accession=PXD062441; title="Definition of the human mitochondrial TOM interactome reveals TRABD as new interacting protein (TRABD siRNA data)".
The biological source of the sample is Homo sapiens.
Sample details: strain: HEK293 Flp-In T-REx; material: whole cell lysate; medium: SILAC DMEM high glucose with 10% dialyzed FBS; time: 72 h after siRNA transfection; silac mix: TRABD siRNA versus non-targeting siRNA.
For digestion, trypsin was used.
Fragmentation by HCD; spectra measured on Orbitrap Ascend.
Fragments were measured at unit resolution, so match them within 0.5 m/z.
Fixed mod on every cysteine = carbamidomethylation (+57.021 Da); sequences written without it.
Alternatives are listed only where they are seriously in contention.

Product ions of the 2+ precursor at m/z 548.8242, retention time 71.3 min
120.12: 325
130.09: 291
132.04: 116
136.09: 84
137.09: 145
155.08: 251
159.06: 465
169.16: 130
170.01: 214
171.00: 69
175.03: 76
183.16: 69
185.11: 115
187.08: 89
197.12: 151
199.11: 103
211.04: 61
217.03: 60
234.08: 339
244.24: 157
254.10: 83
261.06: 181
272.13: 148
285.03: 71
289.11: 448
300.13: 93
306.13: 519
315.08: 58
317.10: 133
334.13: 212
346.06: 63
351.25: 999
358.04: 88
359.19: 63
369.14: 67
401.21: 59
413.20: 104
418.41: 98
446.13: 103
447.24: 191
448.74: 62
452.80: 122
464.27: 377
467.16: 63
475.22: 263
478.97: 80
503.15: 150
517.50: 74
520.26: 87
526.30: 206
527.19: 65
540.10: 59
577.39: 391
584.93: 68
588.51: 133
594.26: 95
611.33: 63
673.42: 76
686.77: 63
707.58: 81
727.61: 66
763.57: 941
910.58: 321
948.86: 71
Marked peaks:
155.08: y1 +K[Label:13C(6)15N(2)]
254.10: y2 +V
351.25: y3 +P
464.27: y4 +L
577.39: y5 +L
289.11: y5^2
763.57: y6 +W
910.58: y7 +F
334.13: b2 +WF
520.26: b3 +W
137.09: y1-H2O
447.24: y4-NH3
306.13: a2
120.12: imm. F
Candidate: WFWLLPVK[Label:13C(6)15N(2)] - near certain, 99%
Modified residues: a heavy SILAC label on K8; Chemical formula: C53[13C]6H81N9[15N]2O9; Theoretical neutral mass: 1095.6361 Da; Explained intensity: 48%; Bond coverage: 7 of 7; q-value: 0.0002; Source protein: HEAT repeat-containing protein 1 (HEATR1, Q9H583); Species: Homo sapiens